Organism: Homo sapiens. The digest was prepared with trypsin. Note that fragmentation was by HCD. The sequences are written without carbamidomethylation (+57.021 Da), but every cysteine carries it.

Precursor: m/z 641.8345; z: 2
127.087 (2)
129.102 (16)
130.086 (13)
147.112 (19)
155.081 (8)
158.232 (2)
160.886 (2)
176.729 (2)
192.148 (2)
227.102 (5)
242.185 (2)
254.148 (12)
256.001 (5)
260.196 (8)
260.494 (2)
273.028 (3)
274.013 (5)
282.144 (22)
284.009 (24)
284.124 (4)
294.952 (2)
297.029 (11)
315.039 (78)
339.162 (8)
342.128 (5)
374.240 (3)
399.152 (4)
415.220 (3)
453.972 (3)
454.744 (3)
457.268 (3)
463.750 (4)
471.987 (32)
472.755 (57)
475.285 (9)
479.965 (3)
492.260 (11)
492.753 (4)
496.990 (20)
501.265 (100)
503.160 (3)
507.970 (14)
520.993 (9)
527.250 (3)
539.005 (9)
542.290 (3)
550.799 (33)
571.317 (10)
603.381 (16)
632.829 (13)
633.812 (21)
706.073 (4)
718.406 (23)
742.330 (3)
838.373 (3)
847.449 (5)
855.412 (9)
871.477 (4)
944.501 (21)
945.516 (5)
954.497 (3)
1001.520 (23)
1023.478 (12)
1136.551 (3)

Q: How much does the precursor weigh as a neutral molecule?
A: 1281.654 Da, from (m/z − 1.00728) × 2.

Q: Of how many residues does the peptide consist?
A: The peptide has 12 residues.

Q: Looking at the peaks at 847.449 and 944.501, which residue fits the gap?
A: The interval measures 97.052 and matches proline (P), residue mass 97.053.

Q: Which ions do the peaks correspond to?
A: {"147.112": "y1", "260.196": "y2", "374.240": "y3", "475.285": "y4", "603.381": "y5", "718.406": "y6", "847.449": "y7", "944.501": "y8", "472.755": "y8++", "1001.520": "y9", "501.265": "y9++", "550.799": "y10++", "282.144": "b3", "339.162": "b4", "1023.478": "b10", "1136.551": "b11", "129.102": "y1-H2O", "130.086": "y1-NH3", "242.185": "y2-H2O", "415.220": "y7-H2O++", "463.750": "y8-H2O++", "492.260": "y9-H2O++", "492.753": "y9-NH3++", "542.290": "y10-NH3++", "155.081": "a2", "254.148": "a3", "632.829": "parent-H2O++", "227.102": "int(PE)", "284.124": "int(GPE)", "342.128": "int(PED)", "399.152": "int(GPED)"}

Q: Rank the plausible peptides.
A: [Gln->pyro-Glu]-QAVGPEDKTNLK
Reliability: 99%